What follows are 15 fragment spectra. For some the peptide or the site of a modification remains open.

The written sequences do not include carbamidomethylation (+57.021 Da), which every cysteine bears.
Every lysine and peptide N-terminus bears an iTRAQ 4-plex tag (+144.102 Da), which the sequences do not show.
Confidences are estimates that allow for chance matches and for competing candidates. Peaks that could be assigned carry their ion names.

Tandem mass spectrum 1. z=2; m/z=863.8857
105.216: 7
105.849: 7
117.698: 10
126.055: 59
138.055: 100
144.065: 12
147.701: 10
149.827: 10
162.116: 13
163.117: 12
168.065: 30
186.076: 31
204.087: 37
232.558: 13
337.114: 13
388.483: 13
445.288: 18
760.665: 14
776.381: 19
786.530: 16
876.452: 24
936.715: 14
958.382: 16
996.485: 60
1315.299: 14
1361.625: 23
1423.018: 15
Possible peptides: no reliable match

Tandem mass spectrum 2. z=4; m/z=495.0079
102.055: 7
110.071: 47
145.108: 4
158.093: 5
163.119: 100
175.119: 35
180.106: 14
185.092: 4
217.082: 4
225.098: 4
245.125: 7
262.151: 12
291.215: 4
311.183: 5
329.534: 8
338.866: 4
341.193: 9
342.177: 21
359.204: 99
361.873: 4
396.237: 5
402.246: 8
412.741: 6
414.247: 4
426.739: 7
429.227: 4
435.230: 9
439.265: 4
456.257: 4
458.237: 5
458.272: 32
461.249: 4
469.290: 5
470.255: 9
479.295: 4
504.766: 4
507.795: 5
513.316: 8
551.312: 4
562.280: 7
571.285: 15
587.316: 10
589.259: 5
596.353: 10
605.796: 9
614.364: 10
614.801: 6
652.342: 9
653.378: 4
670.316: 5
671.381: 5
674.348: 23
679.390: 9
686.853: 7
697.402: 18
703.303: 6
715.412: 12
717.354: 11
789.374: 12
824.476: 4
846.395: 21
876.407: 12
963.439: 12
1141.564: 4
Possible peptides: unidentified

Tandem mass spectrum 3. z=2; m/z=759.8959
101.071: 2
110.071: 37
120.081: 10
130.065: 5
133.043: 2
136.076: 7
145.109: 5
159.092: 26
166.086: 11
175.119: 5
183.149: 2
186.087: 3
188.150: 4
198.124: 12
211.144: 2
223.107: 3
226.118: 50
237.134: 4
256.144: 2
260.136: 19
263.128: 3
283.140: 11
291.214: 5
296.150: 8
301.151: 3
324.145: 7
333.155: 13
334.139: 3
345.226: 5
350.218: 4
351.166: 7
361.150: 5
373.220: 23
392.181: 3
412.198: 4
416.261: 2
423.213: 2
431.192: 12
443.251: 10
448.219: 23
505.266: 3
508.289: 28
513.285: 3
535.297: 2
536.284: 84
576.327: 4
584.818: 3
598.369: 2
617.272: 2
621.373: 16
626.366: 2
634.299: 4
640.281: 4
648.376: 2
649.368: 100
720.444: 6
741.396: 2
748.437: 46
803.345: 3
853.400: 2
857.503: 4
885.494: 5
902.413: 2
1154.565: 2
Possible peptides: no confident match

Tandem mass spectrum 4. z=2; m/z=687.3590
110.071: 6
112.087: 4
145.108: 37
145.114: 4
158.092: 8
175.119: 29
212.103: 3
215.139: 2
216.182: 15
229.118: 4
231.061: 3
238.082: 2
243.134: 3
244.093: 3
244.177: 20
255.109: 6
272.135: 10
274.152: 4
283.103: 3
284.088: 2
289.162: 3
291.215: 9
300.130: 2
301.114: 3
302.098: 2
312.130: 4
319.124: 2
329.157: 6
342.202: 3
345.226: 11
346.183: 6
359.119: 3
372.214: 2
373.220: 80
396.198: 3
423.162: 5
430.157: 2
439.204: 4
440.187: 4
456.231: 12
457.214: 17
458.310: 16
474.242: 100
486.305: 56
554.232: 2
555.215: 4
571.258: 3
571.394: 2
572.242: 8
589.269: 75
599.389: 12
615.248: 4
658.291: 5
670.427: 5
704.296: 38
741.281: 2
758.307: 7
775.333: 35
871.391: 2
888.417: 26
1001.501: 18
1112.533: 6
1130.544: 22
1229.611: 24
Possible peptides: none found

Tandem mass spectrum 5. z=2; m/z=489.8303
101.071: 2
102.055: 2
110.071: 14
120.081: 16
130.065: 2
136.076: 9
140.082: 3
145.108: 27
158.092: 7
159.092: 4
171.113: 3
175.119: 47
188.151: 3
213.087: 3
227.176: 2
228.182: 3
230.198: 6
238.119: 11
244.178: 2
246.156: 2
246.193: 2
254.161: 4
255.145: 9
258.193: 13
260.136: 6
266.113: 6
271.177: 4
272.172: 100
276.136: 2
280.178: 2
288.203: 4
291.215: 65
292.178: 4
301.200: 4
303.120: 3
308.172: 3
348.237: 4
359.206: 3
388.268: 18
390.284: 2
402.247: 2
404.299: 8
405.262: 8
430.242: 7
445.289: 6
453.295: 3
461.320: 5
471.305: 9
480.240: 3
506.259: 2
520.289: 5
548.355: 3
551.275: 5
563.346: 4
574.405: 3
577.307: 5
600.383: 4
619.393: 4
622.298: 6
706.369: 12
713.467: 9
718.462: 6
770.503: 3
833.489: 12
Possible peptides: no peptide assigned

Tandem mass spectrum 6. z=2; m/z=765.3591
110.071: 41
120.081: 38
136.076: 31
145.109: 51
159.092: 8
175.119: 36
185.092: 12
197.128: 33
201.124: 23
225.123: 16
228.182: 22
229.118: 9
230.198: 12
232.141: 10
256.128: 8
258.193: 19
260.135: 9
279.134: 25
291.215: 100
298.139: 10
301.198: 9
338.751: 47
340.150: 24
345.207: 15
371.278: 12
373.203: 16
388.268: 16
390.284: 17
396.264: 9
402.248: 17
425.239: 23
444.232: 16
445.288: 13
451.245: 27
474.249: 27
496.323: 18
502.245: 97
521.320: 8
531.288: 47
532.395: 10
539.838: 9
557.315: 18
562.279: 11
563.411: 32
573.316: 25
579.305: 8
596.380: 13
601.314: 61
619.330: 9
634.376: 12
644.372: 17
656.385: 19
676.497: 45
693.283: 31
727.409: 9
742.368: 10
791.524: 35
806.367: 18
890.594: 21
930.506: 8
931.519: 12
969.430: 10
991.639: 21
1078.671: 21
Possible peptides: unknown

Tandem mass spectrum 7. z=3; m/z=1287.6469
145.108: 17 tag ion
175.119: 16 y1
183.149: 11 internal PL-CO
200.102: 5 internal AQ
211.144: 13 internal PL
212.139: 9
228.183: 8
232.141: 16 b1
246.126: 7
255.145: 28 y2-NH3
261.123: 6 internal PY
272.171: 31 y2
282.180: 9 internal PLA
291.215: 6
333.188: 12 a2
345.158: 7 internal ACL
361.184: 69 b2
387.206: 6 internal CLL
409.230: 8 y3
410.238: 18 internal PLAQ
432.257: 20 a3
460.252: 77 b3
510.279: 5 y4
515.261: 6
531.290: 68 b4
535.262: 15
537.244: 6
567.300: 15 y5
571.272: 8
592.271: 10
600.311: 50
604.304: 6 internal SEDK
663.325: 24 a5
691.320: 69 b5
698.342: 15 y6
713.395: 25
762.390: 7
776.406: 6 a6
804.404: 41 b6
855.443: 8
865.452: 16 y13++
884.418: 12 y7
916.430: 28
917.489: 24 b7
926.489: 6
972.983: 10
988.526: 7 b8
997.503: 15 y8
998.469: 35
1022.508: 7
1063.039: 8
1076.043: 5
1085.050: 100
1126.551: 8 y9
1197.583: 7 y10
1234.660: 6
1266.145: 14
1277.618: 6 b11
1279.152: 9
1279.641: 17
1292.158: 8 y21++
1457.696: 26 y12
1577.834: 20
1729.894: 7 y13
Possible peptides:
1) SEVACLLASSDPLAQISEDKPYAELWMGTHPR with an M+1 precursor: 0.90
Formula: C164[13C]6H267N43[15N]2O53S2

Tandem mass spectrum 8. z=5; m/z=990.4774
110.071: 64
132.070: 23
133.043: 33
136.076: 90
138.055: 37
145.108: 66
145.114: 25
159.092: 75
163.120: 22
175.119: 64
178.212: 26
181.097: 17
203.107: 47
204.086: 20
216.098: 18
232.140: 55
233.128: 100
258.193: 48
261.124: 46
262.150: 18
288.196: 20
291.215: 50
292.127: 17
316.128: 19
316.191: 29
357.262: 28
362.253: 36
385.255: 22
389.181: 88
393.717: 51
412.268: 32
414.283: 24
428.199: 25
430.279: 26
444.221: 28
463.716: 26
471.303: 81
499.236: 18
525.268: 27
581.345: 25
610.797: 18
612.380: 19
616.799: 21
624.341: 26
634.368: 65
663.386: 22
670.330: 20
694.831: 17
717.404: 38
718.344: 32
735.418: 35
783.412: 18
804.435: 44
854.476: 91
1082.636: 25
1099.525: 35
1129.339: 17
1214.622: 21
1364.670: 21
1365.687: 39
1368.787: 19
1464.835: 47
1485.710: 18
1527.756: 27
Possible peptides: not identified

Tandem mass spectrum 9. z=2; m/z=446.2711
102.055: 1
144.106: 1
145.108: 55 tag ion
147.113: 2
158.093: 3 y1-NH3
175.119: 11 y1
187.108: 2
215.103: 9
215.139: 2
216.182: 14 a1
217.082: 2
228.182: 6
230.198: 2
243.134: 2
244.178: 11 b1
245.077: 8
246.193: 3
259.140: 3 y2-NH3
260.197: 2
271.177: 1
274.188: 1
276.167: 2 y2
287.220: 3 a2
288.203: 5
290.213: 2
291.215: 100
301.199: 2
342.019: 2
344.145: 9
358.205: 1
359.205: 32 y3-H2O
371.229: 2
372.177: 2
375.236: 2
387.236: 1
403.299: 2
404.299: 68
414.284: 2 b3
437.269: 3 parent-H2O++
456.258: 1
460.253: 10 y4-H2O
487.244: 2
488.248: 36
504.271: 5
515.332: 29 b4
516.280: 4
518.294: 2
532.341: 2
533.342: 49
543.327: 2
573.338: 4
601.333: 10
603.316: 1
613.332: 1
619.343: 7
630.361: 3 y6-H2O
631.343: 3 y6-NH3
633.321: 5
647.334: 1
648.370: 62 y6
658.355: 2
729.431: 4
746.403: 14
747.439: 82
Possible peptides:
1) VAVTTTR: 0.70
2) other: 0.30

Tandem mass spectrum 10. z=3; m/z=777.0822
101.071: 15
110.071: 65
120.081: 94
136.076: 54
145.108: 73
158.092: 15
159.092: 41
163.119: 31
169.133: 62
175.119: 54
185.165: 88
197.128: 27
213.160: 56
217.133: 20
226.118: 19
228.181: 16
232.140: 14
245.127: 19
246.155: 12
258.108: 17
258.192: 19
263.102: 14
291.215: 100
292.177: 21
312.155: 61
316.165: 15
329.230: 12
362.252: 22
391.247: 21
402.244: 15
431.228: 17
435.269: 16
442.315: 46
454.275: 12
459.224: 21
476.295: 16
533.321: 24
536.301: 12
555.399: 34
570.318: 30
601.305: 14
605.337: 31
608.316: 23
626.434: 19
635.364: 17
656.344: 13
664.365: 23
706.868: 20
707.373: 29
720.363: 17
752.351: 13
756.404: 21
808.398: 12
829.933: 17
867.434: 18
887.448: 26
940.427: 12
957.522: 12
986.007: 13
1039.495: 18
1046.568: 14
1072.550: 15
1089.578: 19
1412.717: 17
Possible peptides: unassigned

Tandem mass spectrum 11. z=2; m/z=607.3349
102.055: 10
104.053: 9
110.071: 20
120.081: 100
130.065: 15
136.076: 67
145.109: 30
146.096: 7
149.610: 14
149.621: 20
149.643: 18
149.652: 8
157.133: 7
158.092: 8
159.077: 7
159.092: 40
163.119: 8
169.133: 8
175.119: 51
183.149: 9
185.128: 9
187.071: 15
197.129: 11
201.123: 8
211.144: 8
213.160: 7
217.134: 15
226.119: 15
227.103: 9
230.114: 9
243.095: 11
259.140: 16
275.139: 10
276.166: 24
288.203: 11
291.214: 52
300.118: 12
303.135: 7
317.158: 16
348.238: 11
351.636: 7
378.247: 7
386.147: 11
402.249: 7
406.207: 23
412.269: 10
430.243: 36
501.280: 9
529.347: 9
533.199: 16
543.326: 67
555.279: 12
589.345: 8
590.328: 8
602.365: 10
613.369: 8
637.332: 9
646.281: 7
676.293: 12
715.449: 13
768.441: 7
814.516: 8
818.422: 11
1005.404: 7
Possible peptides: no peptide assigned

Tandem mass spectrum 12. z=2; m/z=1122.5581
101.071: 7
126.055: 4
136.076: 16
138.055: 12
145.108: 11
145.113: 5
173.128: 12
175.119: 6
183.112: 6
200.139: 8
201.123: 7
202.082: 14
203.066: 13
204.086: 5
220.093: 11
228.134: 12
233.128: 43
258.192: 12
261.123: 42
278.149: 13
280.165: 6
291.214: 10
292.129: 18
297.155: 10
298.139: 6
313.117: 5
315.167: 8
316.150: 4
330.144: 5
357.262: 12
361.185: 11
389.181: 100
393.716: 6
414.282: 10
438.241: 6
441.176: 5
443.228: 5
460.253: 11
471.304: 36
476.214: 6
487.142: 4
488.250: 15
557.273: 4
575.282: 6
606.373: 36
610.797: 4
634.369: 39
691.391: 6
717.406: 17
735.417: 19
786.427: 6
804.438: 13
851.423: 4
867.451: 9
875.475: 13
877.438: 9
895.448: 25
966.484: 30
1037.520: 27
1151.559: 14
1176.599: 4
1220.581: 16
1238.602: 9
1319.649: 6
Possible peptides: no reliable match

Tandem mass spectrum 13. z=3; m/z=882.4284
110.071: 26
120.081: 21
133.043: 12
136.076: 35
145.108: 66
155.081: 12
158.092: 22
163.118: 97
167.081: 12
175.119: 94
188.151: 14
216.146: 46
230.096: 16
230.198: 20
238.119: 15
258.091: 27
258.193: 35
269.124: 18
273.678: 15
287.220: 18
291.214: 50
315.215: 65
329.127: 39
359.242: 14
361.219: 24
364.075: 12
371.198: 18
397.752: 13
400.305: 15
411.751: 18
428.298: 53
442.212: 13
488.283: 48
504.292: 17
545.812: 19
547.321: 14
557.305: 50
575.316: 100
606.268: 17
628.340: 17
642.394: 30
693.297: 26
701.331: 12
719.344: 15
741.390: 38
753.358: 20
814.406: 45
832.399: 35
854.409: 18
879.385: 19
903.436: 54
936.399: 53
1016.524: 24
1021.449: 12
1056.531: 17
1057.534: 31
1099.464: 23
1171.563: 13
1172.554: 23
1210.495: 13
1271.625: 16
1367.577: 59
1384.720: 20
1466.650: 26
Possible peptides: unknown

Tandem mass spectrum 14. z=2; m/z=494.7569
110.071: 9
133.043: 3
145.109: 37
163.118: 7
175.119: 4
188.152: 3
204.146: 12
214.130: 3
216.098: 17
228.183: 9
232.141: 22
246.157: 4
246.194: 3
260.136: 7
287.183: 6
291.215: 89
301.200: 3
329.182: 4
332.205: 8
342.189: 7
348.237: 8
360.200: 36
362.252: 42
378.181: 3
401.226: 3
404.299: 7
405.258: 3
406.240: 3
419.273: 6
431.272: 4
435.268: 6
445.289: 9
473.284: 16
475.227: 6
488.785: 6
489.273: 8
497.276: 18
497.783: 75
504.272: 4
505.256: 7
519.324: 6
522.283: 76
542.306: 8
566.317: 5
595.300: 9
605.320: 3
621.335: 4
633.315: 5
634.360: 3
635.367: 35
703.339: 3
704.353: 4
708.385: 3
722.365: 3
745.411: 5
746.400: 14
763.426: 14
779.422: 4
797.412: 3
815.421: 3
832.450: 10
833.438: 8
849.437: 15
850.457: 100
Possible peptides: unknown

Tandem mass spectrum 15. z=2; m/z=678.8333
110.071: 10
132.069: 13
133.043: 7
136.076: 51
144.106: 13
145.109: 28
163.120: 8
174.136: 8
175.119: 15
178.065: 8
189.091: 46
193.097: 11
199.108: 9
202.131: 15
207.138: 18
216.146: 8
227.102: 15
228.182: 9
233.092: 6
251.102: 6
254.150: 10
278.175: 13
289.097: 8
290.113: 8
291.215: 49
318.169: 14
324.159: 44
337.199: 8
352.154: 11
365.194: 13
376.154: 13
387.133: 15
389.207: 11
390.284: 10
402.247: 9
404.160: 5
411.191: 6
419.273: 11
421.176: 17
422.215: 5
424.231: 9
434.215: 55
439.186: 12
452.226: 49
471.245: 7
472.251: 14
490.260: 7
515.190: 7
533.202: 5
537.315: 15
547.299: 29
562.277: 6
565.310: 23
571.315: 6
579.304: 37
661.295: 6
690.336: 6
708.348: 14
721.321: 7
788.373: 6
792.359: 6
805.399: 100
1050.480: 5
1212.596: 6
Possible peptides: unidentified

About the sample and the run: The material is from Mus musculus. Experimental condition: material: sperm; itraq mix: Cmtm4 knockout and wild type. Proteins were digested with trypsin. MS/MS acquired on Q Exactive.